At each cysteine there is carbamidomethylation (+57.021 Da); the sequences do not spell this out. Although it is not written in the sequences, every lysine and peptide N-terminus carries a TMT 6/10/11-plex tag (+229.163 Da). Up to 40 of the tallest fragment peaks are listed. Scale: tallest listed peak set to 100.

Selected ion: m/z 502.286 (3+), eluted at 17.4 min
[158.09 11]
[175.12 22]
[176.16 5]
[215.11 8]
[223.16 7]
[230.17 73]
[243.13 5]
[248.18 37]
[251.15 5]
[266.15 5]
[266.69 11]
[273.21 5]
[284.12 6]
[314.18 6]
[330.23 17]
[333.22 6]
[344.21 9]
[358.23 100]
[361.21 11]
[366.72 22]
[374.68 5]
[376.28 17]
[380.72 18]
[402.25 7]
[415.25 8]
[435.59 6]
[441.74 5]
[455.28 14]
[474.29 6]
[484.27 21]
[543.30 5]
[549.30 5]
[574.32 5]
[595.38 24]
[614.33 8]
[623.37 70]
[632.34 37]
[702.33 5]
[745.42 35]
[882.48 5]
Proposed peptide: QPPAHLETAVGR
Certainty: high
Alternative assignments: none
PTMs: only the fixed ones; Theoretical neutral mass: 1503.8361 Da; Bond coverage: 7 of 11; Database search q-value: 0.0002; Organism: Rattus norvegicus; Precursor neutral mass: 1503.836 Da
Annotation:
[158.09 11] = y1-NH3
[175.12 22] = y1
[176.16 5] = unknown
[215.11 8] = y2-NH3
[223.16 7] = internal-HL-CO
[230.17 73] = intact tag
[243.13 5] = internal-LE
[248.18 37] = unknown
[251.15 5] = internal-HL
[266.15 5] = internal-PPA
[266.69 11] = unknown
[273.21 5] = unknown
[284.12 6] = unknown
[314.18 6] = y3-NH3
[330.23 17] = a1
[333.22 6] = unknown
[344.21 9] = unknown
[358.23 100] = b1
[361.21 11] = unknown
[366.72 22] = unknown
[374.68 5] = unknown
[376.28 17] = unknown
[380.72 18] = b5++
[402.25 7] = y4
[415.25 8] = unknown
[435.59 6] = unknown
[441.74 5] = y8++
[455.28 14] = b2
[474.29 6] = unknown
[484.27 21] = unknown
[543.30 5] = b8-H2O++
[549.30 5] = unknown
[574.32 5] = y11++
[595.38 24] = a4
[614.33 8] = y6-H2O
[623.37 70] = b4
[632.34 37] = y6
[702.33 5] = unknown
[745.42 35] = y7
[882.48 5] = y8

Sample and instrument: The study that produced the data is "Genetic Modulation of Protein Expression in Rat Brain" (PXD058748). The sample under study is from Rattus norvegicus. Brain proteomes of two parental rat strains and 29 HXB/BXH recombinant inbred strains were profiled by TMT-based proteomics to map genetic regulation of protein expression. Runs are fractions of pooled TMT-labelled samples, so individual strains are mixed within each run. Sample conditions: material: whole brain. enzyme=trypsin. Spectra were recorded on Orbitrap Fusion using HCD fragmentation.